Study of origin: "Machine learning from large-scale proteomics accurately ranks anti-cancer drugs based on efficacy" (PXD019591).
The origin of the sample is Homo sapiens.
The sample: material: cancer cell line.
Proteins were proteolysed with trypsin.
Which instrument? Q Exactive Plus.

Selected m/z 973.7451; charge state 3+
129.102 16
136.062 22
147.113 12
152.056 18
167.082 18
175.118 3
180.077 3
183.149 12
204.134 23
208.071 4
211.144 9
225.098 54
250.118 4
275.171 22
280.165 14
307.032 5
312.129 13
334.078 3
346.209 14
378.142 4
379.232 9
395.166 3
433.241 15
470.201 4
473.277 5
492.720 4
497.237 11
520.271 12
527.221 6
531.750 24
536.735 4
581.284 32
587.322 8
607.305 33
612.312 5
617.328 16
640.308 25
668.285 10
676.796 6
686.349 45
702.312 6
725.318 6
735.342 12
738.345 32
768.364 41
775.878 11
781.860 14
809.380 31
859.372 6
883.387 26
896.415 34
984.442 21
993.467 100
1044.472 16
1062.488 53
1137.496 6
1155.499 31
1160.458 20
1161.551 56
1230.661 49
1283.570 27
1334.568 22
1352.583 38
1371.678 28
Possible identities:
1. SHSTGGLQDTGNQS(ph)PLVS(ph)PSAMSSSAAGK | very high, 99%
Modified residues: phosphorylation on S14 and phosphorylation on S18
Formula: C111H185N35O51P2S
Calculated monoisotopic mass: 2918.2155 Da
Bond coverage: 23 of 28
Protein: Neuron navigator 3 (NAV3, Q8IVL0)
Neutral mass: 2918.213 Da
Ions assigned:
129.102  y1-H2O
147.113  y1
183.149  internal PL-CO
204.134  y2
211.144  internal PL
225.098  b2
275.171  y3
312.129  b3
346.209  y4
378.142  internal S(ph)PL
395.166  b4-H2O
433.241  y5
470.201  b5
492.720  b10^2
497.237  y11^2
520.271  y6
527.221  b6
531.750  y12-H3PO4^2
581.284  y13-H3PO4^2
607.305  y7
612.312  a7
640.308  b7
676.796  b14-H3PO4^2
686.349  y15-H3PO4^2
725.318  b15-H3PO4^2
735.342  y15^2
738.345  y8
768.364  b8
781.860  b16-H3PO4^2
809.380  y9
883.387  b9
896.415  y10
984.442  b10
993.467  y11
1062.488  y12-H3PO4
1137.496  b12-H2O
1155.499  b12
1160.458  y12
1161.551  y13-H3PO4
1283.570  b13
1352.583  b14-H3PO4
1371.678  y15-H3PO4